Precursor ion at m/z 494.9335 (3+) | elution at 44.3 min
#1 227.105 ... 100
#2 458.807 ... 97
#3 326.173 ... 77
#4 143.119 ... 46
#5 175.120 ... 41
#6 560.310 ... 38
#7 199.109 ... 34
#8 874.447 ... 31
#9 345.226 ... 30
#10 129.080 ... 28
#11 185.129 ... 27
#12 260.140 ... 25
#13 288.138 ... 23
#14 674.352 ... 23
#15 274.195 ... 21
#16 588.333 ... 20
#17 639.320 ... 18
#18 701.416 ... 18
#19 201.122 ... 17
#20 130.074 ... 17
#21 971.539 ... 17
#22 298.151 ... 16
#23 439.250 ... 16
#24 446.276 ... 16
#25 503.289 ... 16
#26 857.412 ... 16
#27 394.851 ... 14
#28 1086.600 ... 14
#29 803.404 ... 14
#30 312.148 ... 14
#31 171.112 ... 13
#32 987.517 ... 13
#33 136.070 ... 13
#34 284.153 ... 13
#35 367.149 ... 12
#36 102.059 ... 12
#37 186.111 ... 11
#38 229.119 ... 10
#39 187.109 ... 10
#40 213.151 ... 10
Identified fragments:
175.120	y1
345.226	y3
446.276	y4
503.289	y5
560.310	y6
674.352	y7
803.404	y8
874.447	y9
987.517	y10
1086.600	y11
171.112	b2
857.412	y9-NH3
143.119	a2
326.173	internal-VPE
Hits:
1) AVPEVIAENGGTAVR	almost certain, 99%
Formula: C63H107N19O22
Precursor mass error: -3.5 ppm
Protein match: Phosphomannomutase (Cgl0746, Q8NSD0)
Location: 291-305
Species: Corynebacterium glutamicum
Precursor neutral mass: 1481.779 Da
Order not fixed by the main ion series: A1-V2, P3-E4, A13-V14

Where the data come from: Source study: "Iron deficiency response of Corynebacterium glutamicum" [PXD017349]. Taxonomy: Corynebacterium glutamicum ATCC 13032. Conditions of this sample: strain: ATCC 13032; genotype: wild type; material: cells; medium: glucose minimal medium; time: late exponential phase; treatment: regular iron; dose: 36 µM iron. Enzyme: trypsin. Acquisition instrument: TripleTOF 6600.